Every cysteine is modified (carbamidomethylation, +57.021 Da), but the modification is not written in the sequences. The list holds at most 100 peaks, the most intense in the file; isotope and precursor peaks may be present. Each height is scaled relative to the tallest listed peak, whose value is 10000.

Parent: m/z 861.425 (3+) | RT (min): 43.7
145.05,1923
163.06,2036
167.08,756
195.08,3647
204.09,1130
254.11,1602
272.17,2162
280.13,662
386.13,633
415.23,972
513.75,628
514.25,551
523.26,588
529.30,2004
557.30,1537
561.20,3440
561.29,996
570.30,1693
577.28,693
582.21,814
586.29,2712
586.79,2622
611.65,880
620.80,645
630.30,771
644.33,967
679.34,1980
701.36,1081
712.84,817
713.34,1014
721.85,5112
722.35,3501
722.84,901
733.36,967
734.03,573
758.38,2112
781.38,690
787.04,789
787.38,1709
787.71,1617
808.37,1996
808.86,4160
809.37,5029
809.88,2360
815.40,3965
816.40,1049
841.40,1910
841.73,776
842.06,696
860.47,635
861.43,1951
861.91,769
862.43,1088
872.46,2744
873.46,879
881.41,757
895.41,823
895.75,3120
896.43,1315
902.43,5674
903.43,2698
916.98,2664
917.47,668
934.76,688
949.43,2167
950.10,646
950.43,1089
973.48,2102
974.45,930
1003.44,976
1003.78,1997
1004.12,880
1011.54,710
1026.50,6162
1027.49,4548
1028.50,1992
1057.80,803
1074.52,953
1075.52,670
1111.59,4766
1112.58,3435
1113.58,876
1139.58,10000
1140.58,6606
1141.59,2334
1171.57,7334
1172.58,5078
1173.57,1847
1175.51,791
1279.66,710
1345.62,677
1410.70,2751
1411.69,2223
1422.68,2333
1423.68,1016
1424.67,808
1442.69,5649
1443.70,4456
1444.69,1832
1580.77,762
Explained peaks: y2 at 272.17, b11^2 at 513.75, y5 at 557.30, b12-H2O^2 at 561.29, b12^2 at 570.30, y13-H2O^2 at 577.28, y13^2 at 586.29, y13^2 M+1 at 586.79, y14-H2O^2 at 620.80, y6 at 644.33, y7 at 701.36, y16-H2O^2 at 712.84, y16-NH3^2 at 713.34, y16^2 at 721.85, y16^2 M+1 at 722.35, y16^2 M+2 at 722.84, y8 at 758.38, y9 at 815.40, y9 M+1 at 816.40, b10-NH3 at 895.41, y10 at 902.43, y10 M+1 at 903.43, y11 at 973.48, b11 at 1026.50, b11 M+1 at 1027.49, y12 at 1074.52, y12 M+1 at 1075.52, a12 at 1111.59, b12 at 1139.58, b12 M+1 at 1140.58, b12 M+2 at 1141.59, y13 at 1171.57, y13 M+1 at 1172.58, y15 at 1345.62, b15 at 1410.70, y16 at 1442.69, y16 M+1 at 1443.70, y16 M+2 at 1444.69
Interpretation: ATASPRPSSGNIPSSPTASGGGSPTSPR at M+1
Probability correct: 0.90
Modifications: none | Molecular formula: C105H173N35O41 | Theoretical neutral mass: 2580.2528 Da | Backbone bonds with an ion: 13 of 27 | Taxon: Homo sapiens | Precursor neutral mass: 2581.253 Da (M+1 peak)

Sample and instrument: Taxon: Homo sapiens. Protein cleavage by trypsin. Fragment ions were generated by HCD.